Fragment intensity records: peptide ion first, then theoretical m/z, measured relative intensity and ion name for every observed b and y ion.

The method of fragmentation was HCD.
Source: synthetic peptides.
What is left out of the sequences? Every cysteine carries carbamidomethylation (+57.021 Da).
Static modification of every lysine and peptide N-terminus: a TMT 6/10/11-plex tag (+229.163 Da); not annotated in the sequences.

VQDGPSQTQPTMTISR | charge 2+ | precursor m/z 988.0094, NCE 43
175.119 41 y1
262.151 12 y2
329.239 68 b1
375.235 11 y3
457.297 39 b2
476.283 10 y4
572.324 100 b3
607.323 9 y5
629.346 32 b4
708.371 3 y6
726.398 3 b5
805.424 26 y7
813.430 12 b6
933.482 6 y8
941.489 16 b7
1034.530 7 y9
1042.537 7 b8
1170.595 8 b9
1346.673 4 y12
1403.695 31 y13

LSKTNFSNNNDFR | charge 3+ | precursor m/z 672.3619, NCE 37
175.119 23 y1
322.187 100 y2
343.254 9 b1
394.276 4 b3(2+)
430.286 4 b2
437.214 1 y3
444.800 4 b4(2+)
501.821 16 b5(2+)
551.257 1 y4
575.355 10 b6(2+)
618.871 7 b7(2+)
665.300 2 y5
675.893 10 b8(2+)
732.914 7 b9(2+)
779.343 3 y6
789.936 5 b10(2+)
793.400 2 y11(2+)
836.916 6 y12(2+)
847.449 29 b11(2+)
866.375 6 y7
920.983 7 b12(2+)
1002.635 2 b5
1013.444 4 y8
1127.486 3 y9
1228.534 5 y10

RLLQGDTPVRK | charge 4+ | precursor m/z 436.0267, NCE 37
193.639 7 b1(2+)
243.504 1 y4(3+)
250.181 2 b2(2+)
266.692 2 y2(2+)
306.723 2 b3(2+)
364.753 10 y4(2+)
370.753 4 b4(2+)
376.276 45 y1
399.263 5 b5(2+)
415.276 76 y5(2+)
455.944 3 b10(3+)
456.777 100 b6(2+)
472.790 4 y6(2+)
501.301 25 y7(2+)
507.301 54 b7(2+)
555.827 3 b8(2+)
565.330 20 y8(2+)
605.361 6 b9(2+)
612.439 2 b3
621.872 3 y9(2+)
678.414 3 y10(2+)